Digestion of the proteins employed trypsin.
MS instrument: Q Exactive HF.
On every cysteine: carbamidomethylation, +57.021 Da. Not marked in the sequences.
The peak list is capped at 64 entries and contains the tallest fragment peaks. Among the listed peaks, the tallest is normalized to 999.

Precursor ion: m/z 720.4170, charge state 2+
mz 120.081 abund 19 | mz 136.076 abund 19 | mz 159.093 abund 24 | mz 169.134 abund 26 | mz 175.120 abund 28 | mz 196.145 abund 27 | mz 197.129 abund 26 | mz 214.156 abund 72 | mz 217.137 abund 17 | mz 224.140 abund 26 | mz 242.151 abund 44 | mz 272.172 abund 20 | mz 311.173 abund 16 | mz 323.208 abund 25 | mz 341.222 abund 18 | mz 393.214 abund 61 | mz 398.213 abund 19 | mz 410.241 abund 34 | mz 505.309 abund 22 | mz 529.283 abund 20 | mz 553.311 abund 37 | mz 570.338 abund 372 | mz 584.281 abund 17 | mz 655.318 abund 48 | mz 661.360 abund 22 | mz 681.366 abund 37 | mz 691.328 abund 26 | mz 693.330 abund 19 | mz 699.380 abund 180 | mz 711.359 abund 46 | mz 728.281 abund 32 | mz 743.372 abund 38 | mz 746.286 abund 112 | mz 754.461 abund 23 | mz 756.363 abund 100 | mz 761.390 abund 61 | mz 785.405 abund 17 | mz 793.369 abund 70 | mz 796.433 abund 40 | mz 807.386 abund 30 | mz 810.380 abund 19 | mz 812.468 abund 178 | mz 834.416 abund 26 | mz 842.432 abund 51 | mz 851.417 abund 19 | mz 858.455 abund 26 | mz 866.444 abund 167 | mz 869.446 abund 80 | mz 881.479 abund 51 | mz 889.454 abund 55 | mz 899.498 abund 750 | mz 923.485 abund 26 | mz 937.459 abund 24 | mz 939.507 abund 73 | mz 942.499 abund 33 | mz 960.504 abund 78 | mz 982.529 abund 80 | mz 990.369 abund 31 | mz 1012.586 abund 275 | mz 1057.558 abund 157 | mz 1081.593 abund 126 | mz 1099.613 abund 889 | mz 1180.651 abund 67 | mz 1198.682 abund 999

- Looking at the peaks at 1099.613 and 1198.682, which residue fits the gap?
  A difference of 99.069 is observed; it matches valine (V), residue mass 99.068.

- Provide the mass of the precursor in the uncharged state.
  Computed: 1438.819 Da. Method: (m/z − 1.00728) × 2.

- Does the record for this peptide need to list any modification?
  No.

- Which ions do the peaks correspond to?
  1198.682 [y(12)], 1099.613 [y(11)], 899.498 [y(9)], 570.338 [y(6)], 1012.586 [y(10)], 699.380 [y(7)], 812.468 [y(8)], 214.156 [a(2)], 881.479 [y(9)-H2O], 242.151 [b(2)], 553.311 [y(6)-NH3], 681.366 [y(7)-H2O], 410.241 [b(4)-H2O], 175.120 [y(1)], 224.140 [b(2)-H2O], 323.208 [b(3)-H2O], 341.222 [b(3)]

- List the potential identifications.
  QIVSLSLEPAGAVR
Confidence: 0.99
Next best: none found
Apparently also in the isolation window: LMETQEEDVVLLTAGEHNK/3 at m/z 719.36, with 398.213 [y(3)], 584.281 [y(5)], 655.318 [y(6)], 756.363 [y(7)], 869.446 [y(8)], 982.529 [y(9)]